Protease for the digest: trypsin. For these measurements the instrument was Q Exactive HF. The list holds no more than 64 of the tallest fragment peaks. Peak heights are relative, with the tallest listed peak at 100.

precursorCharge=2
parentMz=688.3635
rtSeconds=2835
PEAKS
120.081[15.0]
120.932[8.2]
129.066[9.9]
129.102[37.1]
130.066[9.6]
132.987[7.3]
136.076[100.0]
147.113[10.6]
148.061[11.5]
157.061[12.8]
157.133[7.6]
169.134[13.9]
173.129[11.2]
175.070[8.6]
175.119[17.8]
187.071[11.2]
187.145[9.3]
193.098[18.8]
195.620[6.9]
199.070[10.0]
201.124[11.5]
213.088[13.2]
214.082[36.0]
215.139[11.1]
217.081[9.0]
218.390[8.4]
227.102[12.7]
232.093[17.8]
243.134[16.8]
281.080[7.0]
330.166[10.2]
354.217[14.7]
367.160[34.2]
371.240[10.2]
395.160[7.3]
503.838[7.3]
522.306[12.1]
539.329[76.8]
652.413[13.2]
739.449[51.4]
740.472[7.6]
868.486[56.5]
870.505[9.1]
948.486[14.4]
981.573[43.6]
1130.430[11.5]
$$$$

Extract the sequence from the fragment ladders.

The neutral mass of the precursor (m/z 688.3635, 2+) is 1374.712 Da.

y series, reading in from the C-terminus, initial value water plus a proton (19.018):
y1 175.119: +156.101 = R
y3 371.240: +196.121 = a mass that would fit P + V
y5 539.329: +168.089 = a mass that would fit A + P
y6 652.413: +113.084 = L/I
y7 739.449: +87.036 = S
y8 868.486: +129.037 = E
y9 981.573: +113.087 = L/I
Going from the last y ion to the whole peptide (MH+): 394.15 = a gap, not read here

The b series is read from the N-terminus and starts from a proton (1.007):
b2 175.070: +174.063 = a mass that would fit A + C, or S + S
b3 232.093: +57.023 = G
b4 395.160: +163.067 = Y

What the steps support is {174.063}GYLESL{168.089}{196.121}R; they leave the rest open. Mass does not tell L from I, so L stands for either.

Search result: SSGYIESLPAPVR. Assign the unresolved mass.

174.063 Da is SS, whose residues add up to 174.064.
168.089 Da is PA, whose residues add up to 168.090.
196.121 Da is PV, whose residues add up to 196.121.
The peptide's calculated mass is 1374.714 Da.

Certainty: secure, 99%
Fragment ions: 136.076 (imm. Y), 157.061 (b2-H2O), 173.129 (int SL-CO), 175.070 (b2), 175.119 (y1), 199.070 (int ES-H2O), 201.124 (int SL), 214.082 (b3-H2O), 215.139 (int IE-CO), 217.081 (int ES), 232.093 (b3), 243.134 (int IE), 330.166 (int IES), 354.217 (y3-NH3), 367.160 (a4), 371.240 (y3), 395.160 (b4), 522.306 (y5-NH3), 539.329 (y5), 652.413 (y6), 739.449 (y7), 868.486 (y8), 981.573 (y9)